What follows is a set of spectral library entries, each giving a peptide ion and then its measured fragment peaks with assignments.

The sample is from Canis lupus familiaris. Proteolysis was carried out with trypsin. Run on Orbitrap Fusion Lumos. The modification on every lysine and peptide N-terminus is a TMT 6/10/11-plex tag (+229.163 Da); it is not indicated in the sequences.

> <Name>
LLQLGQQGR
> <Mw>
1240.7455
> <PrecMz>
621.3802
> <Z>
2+
# m/z,int,ion
101.0710,0.075,imm(Q)
158.0921,0.093,y1-NH3
173.1499,0.045,
175.1187,0.210,y1
176.1594,0.061,
186.0871,0.089,internal-GQ
186.1527,0.077,
230.1702,1.000,tag ion
242.1505,0.066,internal-LQ
248.1810,0.086,
301.2447,0.049,
315.2595,0.254,a1
325.1619,0.057,
343.2544,0.433,b1
376.2763,0.150,
377.7551,0.068,
456.3393,0.325,b2
473.3651,0.074,
511.2275,0.052,
528.2543,0.048,y5-NH3
545.2803,0.150,y5
556.4032,0.074,a3
571.3831,0.052,
584.3989,0.619,b3
599.3824,0.076,
658.3666,0.214,y6
669.4878,0.064,a4
697.4818,0.224,b4
754.5042,0.242,b5
771.5318,0.075,
786.4238,0.252,y7
854.5670,0.073,a6
882.4774,0.062,y8-NH3
882.5635,0.155,b6
899.5087,0.501,y8
1012.5908,0.202,
1066.6041,0.083,
1069.6093,0.063,
1083.6305,0.424,
1086.6381,0.557,
//
Probability: 99%